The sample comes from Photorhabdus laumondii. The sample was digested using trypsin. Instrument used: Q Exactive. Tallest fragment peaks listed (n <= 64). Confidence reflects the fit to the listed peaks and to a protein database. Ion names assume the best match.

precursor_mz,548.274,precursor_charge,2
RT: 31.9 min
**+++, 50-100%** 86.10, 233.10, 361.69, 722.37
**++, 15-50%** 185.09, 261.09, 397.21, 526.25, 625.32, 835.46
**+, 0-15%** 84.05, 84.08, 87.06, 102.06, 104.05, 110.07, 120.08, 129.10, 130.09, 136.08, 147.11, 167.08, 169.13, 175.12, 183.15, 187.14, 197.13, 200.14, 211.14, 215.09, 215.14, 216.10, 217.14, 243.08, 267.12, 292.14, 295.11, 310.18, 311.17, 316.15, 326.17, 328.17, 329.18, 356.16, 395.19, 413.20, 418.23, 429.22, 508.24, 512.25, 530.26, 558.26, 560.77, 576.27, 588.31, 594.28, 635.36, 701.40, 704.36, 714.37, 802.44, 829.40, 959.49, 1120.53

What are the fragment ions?
imm E-H2O 84.05 | imm K-NH3 84.08 | imm L/I 86.10 | a1 102.06 | imm M 104.05 | y1-H2O 129.10 | y1-NH3 130.09 | imm Y 136.08 | y1 147.11 | internal PV-CO 169.13 | internal LP-CO 183.15 | internal PV 197.13 | internal LP 211.14 | a2 233.10 | b2-H2O 243.08 | b2 261.09 | y2 310.18 | internal VES 316.15 | internal PVE 326.17 | b3-H2O 356.16 | y6^2 361.69 | y3 397.21 | internal PVES 413.20 | y7^2 418.23 | y4-H2O 508.24 | y4 526.25 | internal PVESY 576.27 | y5 625.32 | y6-H2O 704.36 | y6 722.37 | y7 835.46

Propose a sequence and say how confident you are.
EMLPVESYK
Confidence: 99%

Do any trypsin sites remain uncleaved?
Missed cleavages: none.

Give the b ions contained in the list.
b2.